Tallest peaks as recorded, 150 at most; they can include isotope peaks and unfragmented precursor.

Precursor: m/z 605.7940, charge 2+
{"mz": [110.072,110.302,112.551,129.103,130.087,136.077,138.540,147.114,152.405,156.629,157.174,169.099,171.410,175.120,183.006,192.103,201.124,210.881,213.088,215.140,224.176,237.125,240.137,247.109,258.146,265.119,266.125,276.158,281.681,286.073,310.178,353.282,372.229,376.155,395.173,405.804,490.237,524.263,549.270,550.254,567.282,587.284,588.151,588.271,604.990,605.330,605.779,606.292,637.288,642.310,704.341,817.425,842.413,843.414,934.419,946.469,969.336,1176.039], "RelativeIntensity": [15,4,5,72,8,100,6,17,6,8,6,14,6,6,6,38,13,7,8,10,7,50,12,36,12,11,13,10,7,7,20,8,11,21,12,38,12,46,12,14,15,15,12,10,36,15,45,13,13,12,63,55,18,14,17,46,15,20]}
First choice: YTEIHQEYK - 0.99
Theoretical neutral mass: 1209.5666 Da | Precursor mass error: +5.6 ppm | Intensity explained: 54% | Taxon: Homo sapiens | Neutral mass: 1209.573 Da
Peak assignments:
147.114	y1
310.178	y2
567.282	y4
704.341	y5
817.425	y6
946.469	y7
524.263	y8(2+)
265.119	b2
129.103	y1-H2O
130.087	y1-NH3
549.270	y4-H2O
550.254	y4-NH3
247.109	b2-H2O
376.155	b3-H2O
237.125	a2
266.125	HQ internal
395.173	HQE internal
110.072	immonium H
136.077	immonium Y

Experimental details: Species sampled: Homo sapiens. Acquired with HCD fragmentation.